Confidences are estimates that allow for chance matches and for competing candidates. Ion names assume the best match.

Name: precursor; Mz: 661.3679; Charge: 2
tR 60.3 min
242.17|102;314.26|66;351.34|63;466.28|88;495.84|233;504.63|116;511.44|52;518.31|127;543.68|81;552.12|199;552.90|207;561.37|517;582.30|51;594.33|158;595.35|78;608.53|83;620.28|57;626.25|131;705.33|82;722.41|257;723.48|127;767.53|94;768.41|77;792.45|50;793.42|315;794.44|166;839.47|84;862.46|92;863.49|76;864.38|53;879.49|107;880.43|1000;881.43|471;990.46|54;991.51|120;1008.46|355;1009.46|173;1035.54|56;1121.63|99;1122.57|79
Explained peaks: 351.34 y3 | 466.28 y4 | 594.33 y5 | 722.41 y6 | 793.42 y7 | 880.43 y8 | 1008.46 y9 | 504.63 y9^2 | 1121.63 y10 | 561.37 y10^2 | 314.26 b3 | 705.33 y6-NH3 | 862.46 y8-H2O | 990.46 y9-H2O | 991.51 y9-NH3 | 495.84 y9-H2O^2 | 511.44 b5-H2O | 582.30 b6-H2O | 839.47 b8-NH3 | 595.35 y5 M+1 | 723.48 y6 M+1 | 794.44 y7 M+1 | 881.43 y8 M+1 | 1009.46 y9 M+1 | 1122.57 y10 M+1
Proposed peptide: SIIQSAQQDSIK[Label:2H(4)]
Probability correct: 0.99
Molecular formula: C55H92[2H]4N16O21 | Precursor error: +1.9 ppm | Intensity explained: 77% | Backbone bonds with an ion: 8 of 11 | Organism: Homo sapiens

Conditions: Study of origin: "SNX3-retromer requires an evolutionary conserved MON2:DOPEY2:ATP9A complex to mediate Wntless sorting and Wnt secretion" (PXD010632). Sample origin: Homo sapiens. Recorded for this sample: strain: RPE-1; material: cell lysate; extract: GFP nanotrap immunoprecipitation; silac channels: GFP (light), GFP-SNX3 (medium), GFP-SNX12 (heavy). Peptides were generated by digestion with trypsin. Fragmentation: CID; instrument: LTQ Orbitrap Velos. Fragment m/z values are accurate only to about 0.5.